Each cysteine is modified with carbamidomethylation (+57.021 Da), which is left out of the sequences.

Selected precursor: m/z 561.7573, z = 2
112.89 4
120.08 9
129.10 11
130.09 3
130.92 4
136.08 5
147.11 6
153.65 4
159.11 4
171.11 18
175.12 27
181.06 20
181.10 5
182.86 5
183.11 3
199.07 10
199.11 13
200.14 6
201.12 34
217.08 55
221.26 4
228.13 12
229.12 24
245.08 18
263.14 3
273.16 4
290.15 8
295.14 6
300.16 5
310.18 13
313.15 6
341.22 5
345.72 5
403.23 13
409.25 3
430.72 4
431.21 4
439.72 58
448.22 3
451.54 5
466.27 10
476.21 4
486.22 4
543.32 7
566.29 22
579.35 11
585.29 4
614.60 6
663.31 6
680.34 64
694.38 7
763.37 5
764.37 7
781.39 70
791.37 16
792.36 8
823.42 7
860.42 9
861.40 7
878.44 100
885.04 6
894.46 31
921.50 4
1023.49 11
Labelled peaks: y1 175.12, y2 290.15, y3 403.23, y4 566.29, y5 680.34, y6 781.39, y7 878.44, y7 2+ 439.72, b2 245.08, y5-NH3 663.31, y6-H2O 763.37, y7-NH3 861.40, y7-H2O 2+ 430.72, y7-NH3 2+ 431.21, a2 217.08, int PT-CO 171.11, int PT-H2O 181.10, int PT 199.11, int LD-CO 201.12, int LD 229.12, int PTN-H2O 295.14, int PTN 313.15, int PTNY 476.21, Imm-Y 136.08
Candidate: DEPTNYLDR
Estimated probability: 99%
Modifications: none | Calculated monoisotopic mass: 1121.4989 Da | Precursor error: +1.0 ppm | Share of listed intensity explained: 66% | Bonds covered: 7 of 8 | Cleavage: one end was not made by the enzyme | Order taken from the database: D1-E2

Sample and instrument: The sample analysed here came from Saccharomyces cerevisiae. The sample: material: affinity-purified protein complexes from cell lysate; medium: YPD rich medium; time: grown to OD600 1.0; extract: anti-FLAG or IgG bead affinity purification, on-bead trypsin digest. The sample was digested using trypsin. Instrument and fragmentation method: Q Exactive HF, HCD.